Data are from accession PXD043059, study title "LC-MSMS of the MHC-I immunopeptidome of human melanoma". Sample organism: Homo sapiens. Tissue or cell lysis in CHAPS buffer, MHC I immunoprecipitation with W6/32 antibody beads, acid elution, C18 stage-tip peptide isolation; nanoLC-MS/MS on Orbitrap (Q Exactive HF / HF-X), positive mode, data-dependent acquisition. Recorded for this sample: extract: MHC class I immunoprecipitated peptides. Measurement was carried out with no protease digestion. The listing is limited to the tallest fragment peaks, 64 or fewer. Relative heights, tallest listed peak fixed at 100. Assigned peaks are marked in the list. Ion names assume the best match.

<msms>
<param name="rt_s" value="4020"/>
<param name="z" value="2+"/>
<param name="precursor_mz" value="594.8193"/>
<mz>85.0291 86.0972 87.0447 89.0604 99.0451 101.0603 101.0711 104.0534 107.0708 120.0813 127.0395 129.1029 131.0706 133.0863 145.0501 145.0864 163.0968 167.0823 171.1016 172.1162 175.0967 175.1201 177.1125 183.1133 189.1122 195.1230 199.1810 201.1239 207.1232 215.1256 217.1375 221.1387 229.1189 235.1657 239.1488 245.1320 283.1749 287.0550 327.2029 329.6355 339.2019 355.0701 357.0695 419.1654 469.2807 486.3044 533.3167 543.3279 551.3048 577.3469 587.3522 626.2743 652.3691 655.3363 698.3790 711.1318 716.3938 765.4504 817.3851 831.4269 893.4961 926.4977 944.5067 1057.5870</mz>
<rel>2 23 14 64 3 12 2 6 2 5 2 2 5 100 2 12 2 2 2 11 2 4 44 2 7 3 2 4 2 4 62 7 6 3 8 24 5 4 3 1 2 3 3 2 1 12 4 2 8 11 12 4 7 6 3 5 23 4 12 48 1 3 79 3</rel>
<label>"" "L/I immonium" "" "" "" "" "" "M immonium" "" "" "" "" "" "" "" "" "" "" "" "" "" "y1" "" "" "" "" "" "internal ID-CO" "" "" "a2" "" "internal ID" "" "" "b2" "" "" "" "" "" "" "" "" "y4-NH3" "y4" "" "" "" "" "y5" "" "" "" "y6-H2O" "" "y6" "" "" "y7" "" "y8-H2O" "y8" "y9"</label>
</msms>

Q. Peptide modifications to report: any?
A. Nope.

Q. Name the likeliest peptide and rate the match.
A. MIIDETPLTR, probability 99%

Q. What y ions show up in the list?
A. y1, y4, y5, y6, y7, y8 and y9.

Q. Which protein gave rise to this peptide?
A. Transcription initiation factor TFIID subunit 2 (TAF2, Q6P1X5), residues 334 to 343.

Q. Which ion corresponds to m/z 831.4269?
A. The ion at m/z 831.4269 is y7, corresponding to the last 7 residues (DETPLTR), charge 1+.

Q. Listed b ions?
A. b2.